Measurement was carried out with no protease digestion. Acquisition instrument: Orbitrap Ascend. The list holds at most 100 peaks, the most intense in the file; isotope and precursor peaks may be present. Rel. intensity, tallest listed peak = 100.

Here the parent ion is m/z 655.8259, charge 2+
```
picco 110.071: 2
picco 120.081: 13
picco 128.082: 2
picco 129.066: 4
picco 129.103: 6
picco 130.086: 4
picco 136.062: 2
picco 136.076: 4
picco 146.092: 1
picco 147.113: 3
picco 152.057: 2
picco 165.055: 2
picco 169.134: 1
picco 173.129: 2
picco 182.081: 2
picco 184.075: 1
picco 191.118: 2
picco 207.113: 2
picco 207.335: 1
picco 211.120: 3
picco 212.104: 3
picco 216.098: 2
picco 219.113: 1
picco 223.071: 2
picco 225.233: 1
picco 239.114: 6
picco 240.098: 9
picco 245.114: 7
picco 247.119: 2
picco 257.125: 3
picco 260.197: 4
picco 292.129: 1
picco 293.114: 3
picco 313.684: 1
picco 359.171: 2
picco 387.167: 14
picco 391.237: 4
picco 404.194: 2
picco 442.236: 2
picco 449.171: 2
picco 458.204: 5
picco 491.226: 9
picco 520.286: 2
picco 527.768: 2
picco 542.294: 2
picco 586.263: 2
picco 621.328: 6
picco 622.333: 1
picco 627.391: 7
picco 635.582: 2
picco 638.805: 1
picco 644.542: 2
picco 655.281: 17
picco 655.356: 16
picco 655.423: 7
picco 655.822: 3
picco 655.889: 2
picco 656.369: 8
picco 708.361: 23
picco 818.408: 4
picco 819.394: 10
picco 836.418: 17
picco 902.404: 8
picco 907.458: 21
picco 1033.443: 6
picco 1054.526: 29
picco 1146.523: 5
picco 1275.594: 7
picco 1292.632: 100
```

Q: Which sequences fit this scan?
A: QQFAQSTEMLK
Estimated probability: 99%
Other candidates: nothing close

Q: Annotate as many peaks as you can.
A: immonium F 120.081; y1-18 129.103; y1-17 130.086; y1 147.113; FA-28 internal 191.118; QS internal 216.098; FA internal 219.113; b2-18 239.114; b2-17 240.098; b2 257.125; y2 260.197; b3-17 387.167; y3 391.237; b3 404.194; STEM internal 449.171; b4-17 458.204; y4 520.286; y9^2+ 527.768; b5-17 586.263; y5 621.328; y5 isotope 622.333; prec^2+ 655.822; y6 708.361; y7-18 818.408; y7-17 819.394; y7 836.418; b8-18 902.404; y8 907.458; b9-18 1033.443; y9 1054.526; b10-18 1146.523